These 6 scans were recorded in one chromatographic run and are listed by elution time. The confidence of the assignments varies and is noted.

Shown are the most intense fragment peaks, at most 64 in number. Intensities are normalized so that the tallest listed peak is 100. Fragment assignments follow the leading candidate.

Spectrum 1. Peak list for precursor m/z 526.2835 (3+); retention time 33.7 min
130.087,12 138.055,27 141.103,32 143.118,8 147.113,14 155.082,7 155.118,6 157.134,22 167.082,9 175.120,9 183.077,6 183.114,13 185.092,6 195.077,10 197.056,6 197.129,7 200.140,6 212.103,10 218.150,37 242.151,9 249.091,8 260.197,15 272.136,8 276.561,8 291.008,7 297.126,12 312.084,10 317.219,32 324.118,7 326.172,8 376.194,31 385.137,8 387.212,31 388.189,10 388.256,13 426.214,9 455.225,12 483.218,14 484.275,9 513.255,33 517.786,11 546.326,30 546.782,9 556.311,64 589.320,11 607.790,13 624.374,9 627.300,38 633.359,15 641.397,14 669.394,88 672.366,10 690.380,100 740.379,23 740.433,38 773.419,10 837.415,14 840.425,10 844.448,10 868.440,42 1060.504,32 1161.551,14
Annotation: y1-NH3 at 130.087, y1 at 147.113, b3-NH3²⁺ at 185.092, y2-H2O at 200.140, y2 at 218.150, GIA internal at 242.151, y3 at 317.219, y4 at 388.256, y6 at 546.326, b5 at 556.311, y7 at 633.359, a6 at 641.397, b6 at 669.394, y8-H2O at 672.366, y8 at 690.380, b7 at 740.433, y9-CH4SO at 773.419, y9 at 837.415, y10-CH4SO at 844.448
Assignment: [Carbamidomethyl]-KAEIGIAM[Oxidation]GSGTAVAK
Confidence: likely

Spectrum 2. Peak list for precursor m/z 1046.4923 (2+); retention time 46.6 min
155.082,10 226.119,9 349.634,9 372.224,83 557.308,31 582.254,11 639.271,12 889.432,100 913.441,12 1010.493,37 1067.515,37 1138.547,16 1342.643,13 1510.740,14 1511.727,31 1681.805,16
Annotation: GP internal at 155.082, QP internal at 226.119, y4 at 372.224, y6 at 557.308, b7 at 582.254, y20²⁺ at 889.432, y10 at 913.441, y11 at 1010.493, y12 at 1067.515, y13 at 1138.547, y15 at 1342.643, y17 at 1510.740
Assignment: GEAGPP[Oxidation]GPAGFAGPP[Oxidation]GADGQPGAK
Confidence: long shot

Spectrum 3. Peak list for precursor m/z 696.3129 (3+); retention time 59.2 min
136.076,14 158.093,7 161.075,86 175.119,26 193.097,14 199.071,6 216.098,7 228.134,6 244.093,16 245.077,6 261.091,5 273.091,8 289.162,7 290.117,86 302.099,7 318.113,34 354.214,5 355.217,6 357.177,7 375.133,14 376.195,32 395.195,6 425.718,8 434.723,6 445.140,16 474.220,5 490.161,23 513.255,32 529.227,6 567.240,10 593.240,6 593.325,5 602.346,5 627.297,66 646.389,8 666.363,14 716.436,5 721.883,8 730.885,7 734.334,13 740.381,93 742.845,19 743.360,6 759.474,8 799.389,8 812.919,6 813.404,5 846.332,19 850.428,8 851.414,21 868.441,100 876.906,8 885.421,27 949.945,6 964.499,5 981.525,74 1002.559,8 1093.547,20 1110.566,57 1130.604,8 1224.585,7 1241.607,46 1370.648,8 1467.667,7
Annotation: y1-NH3 at 158.093, a1 at 161.075, y1 at 175.119, NE-CO internal at 216.098, LN internal at 228.134, NE internal at 244.093, EM internal at 261.091, y2 at 289.162, a2 at 290.117, EGD internal at 302.099, b2 at 318.113, LNE internal at 357.177, b3 at 375.133, y3 at 376.195, y7-H2O²⁺ at 425.718, y7²⁺ at 434.723, b4 at 490.161, y4 at 513.255, y5 at 627.297, y12-NH3²⁺ at 734.334, y6 at 740.381, y12²⁺ at 742.845, y13²⁺ at 799.389, b7 at 846.332, y7-H2O at 850.428, y7-NH3 at 851.414, y7 at 868.441, y15-NH3²⁺ at 876.906, y15²⁺ at 885.421, y16²⁺ at 949.945, y8-NH3 at 964.499, y8 at 981.525, y9-NH3 at 1093.547, y9 at 1110.566, y10-NH3 at 1224.585, y10 at 1241.607, y11 at 1370.648, y12-NH3 at 1467.667
Assignment: [Carbamidomethyl]-MEGDLNEMEIQLNHSNR
Confidence: likely
Other contenders: M[Carbamidomethyl]EGDLNEMEIQLNHSNR (long shot)

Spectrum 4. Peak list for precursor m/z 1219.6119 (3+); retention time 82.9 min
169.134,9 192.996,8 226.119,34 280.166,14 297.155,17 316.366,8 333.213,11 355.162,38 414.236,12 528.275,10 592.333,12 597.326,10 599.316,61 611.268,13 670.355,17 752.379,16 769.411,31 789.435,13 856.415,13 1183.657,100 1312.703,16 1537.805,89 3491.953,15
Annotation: b2-H2O at 226.119, b3-H2O at 297.155, y3 at 333.213, EPQ internal at 355.162, b4 at 414.236, b5 at 528.275, y11²⁺ at 592.333, PVTVAE internal at 597.326, b6 at 599.316, PPGETE internal at 611.268, b7 at 670.355, y14²⁺ at 769.411, y7 at 789.435, b9 at 856.415, y11 at 1183.657, y12 at 1312.703, y14 at 1537.805
Assignment: [Carbamidomethyl]-VSAVNAAGEGPPGETEPVTVAEPQEPPTVELDVSVK
Confidence: toss-up

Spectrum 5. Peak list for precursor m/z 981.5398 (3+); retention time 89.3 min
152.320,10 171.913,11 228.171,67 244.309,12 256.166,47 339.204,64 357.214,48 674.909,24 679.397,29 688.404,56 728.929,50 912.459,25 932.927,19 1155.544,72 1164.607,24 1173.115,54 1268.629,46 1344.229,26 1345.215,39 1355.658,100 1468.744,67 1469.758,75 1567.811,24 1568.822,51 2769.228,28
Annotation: a2 at 228.171, b2 at 256.166, b3-H2O at 339.204, b3 at 357.214, b12-H2O²⁺ at 679.397, b12²⁺ at 688.404, b13-H2O²⁺ at 728.929, y7 at 912.459, y9 at 1155.544, y20²⁺ at 1173.115, y10 at 1268.629, y23²⁺ at 1344.229, y11 at 1355.658, y12 at 1468.744, y12 isotope at 1469.758, y13 at 1567.811
Assignment: [Carbamidomethyl]-VVTLKPTVLEHTVISLNEGEQYLFR
Confidence: long shot

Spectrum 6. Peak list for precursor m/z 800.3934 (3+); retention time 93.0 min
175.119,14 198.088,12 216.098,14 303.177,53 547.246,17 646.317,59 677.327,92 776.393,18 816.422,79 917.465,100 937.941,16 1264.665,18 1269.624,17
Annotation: y1 at 175.119, b2-H2O at 198.088, b2 at 216.098, y2 at 303.177, y4 at 547.246, y5 at 646.317, b6 at 677.327, b7 at 776.393, y7 at 816.422, y8 at 917.465, y11 at 1264.665
Assignment: [Carbamidomethyl]-ASFTNVVETEFTVTGLVEDQR
Confidence: likely

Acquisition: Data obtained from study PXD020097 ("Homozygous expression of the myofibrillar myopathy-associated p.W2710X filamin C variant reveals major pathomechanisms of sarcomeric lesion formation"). Derived from Mus musculus. Sample conditions: material: soleus muscle fiber sarcoplasm, laser-microdissected; extract: tryptic digest. The proteins had been digested by trypsin. For these measurements the instrument was Q Exactive.